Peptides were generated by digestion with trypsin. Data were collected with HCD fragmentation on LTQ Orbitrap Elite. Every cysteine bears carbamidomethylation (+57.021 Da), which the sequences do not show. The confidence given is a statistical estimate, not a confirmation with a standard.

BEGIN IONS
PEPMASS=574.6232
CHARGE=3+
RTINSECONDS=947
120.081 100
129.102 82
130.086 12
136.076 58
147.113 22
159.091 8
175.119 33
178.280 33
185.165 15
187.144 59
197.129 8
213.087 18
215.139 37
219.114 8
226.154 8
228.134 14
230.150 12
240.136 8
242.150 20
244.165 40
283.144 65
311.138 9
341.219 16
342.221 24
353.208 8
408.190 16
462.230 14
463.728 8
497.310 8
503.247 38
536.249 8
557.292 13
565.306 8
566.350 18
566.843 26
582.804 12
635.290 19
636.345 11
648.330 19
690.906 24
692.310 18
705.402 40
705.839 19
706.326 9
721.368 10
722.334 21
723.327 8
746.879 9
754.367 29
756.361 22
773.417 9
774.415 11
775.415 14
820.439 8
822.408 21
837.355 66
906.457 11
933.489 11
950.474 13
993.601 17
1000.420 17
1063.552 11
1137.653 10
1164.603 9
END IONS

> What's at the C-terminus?
Arginine (R)

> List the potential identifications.
ITPDMTLQTMKGTER - high, 99%

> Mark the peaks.
175.119: y1, 187.144: a2, 197.129: b2-H2O, 215.139: b2, 462.230: y4, 503.247: y13^3+, 582.804: y10^2+, 648.330: y11^2+, 705.839: y12^2+, 721.368: y6, 754.367: y13^2+, 822.408: y7, 950.474: y8, 1063.552: y9, 1164.603: y10